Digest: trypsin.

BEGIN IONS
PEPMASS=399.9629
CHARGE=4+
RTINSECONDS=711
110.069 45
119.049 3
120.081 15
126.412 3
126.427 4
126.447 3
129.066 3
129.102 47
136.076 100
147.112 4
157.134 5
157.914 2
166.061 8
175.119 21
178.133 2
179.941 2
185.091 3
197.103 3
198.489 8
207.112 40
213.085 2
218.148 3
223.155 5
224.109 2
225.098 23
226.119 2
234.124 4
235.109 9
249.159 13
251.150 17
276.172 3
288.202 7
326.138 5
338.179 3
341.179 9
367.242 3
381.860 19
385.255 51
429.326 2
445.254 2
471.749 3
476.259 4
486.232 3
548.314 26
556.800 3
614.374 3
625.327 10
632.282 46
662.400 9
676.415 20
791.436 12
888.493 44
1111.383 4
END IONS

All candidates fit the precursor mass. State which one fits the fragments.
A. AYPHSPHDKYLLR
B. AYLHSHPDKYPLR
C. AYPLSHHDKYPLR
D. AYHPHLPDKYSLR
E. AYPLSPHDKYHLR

AYLHSHPDKYPLR, labeled B. Totals of matched b and y ions: 3 for A, 10 for B, 7 for C, 3 for D and 3 for E.

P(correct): 0.99
Peak assignments: 136.076 immonium Y | 385.255 y(3) | 110.069 immonium H | 888.493 y(7) | 207.112 a(2) | 548.314 y(4) | 225.098 int. HS | 175.119 y(1) | 676.415 y(5) | 251.150 int. LH | 791.436 y(6) | 625.327 y(10) 2+ | 341.179 int. PDK | 235.109 b(2) | 288.202 y(2) | 223.155 int. LH-CO | 234.124 b(4)-H2O 2+ | 556.800 y(9) 2+ | 185.091 int. PD-CO | 338.179 int. LHS | 367.242 y(3)-H2O | 197.103 int. HS-CO | 213.085 int. PD